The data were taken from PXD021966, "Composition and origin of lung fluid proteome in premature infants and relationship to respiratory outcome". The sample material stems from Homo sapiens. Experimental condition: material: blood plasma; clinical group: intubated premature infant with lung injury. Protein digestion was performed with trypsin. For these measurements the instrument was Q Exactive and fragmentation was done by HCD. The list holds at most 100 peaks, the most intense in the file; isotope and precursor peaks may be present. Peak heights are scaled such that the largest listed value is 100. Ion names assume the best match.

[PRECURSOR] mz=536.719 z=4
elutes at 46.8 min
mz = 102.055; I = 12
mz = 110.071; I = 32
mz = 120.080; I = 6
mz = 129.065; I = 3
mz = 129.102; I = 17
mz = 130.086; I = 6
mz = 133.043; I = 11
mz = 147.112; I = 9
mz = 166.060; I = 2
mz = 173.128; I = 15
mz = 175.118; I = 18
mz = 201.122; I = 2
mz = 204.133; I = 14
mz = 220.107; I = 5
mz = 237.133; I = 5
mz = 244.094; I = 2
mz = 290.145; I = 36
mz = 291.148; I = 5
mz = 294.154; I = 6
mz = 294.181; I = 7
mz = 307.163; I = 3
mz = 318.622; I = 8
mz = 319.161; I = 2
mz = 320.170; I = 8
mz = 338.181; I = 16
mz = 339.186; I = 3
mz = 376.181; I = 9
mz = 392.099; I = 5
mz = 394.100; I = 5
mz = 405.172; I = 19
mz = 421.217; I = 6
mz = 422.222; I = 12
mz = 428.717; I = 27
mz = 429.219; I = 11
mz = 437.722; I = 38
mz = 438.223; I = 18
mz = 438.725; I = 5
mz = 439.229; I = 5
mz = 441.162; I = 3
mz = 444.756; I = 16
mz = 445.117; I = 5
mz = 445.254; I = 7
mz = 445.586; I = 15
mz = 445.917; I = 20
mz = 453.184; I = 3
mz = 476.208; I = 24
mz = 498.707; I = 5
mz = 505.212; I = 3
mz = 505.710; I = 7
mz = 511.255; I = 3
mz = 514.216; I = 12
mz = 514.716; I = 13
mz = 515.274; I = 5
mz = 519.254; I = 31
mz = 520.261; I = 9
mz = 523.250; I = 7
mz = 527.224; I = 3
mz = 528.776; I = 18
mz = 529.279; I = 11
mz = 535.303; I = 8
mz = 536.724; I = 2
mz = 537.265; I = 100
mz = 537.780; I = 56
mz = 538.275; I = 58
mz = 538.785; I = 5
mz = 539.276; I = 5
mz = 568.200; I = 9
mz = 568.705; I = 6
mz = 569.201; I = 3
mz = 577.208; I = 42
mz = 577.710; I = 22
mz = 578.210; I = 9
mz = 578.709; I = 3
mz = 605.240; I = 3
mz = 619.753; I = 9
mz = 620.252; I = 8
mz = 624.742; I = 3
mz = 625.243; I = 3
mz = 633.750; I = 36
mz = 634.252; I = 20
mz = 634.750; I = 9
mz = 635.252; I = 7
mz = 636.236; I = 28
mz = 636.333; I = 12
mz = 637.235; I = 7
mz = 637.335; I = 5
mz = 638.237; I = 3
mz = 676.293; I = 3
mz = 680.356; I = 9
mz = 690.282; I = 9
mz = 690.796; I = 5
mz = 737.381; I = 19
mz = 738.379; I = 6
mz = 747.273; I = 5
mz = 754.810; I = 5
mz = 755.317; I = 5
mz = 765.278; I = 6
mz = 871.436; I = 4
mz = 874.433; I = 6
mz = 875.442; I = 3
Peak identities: 175.118 = y1 +R, 290.145 = y2 +D, 405.172 = y3 +D, 476.208 = y4 +A, 636.236 = y5 +C[Carbamidomethyl], 318.622 = y5++, 765.278 = y6 +E, 237.133 = b2 +VH, 338.181 = b3 +T, 577.208 = b9++, 633.750 = b10++ +L, 690.282 = b11++ +L, 754.810 = b12++ +E, 747.273 = y6-H2O, 320.170 = b3-H2O, 568.200 = b9-H2O++, 624.742 = b10-H2O++, 102.055 = immonium E, 110.071 = immonium H, 133.043 = immonium C(cam), 291.148 = y2 M+1, 339.186 = b3 M+1, 568.705 = b9-H2O++ M+1, 577.710 = b9++ M+1, 578.210 = b9++ M+2, 578.709 = b9++ M+3, 625.243 = b10-H2O++ M+1, 634.252 = b10++ M+1, 634.750 = b10++ M+2, 635.252 = b10++ M+3, 637.235 = y5 M+1, 638.237 = y5 M+2, 755.317 = b12++ M+1
Peptide candidates:
1. VHTEC[Carbamidomethyl]C[Carbamidomethyl]H[Carbamidomethyl]GDLLEC[Carbamidomethyl]ADDR - 0.50
2. VHTE[Carbamidomethyl]C[Carbamidomethyl]C[Carbamidomethyl]HGDLLEC[Carbamidomethyl]ADDR - 0.10
3. VHTEC[Carbamidomethyl]C[Carbamidomethyl]HGD[Carbamidomethyl]LLEC[Carbamidomethyl]ADDR - 0.10
4. anything else - 0.30
Observed mass: 2142.847 Da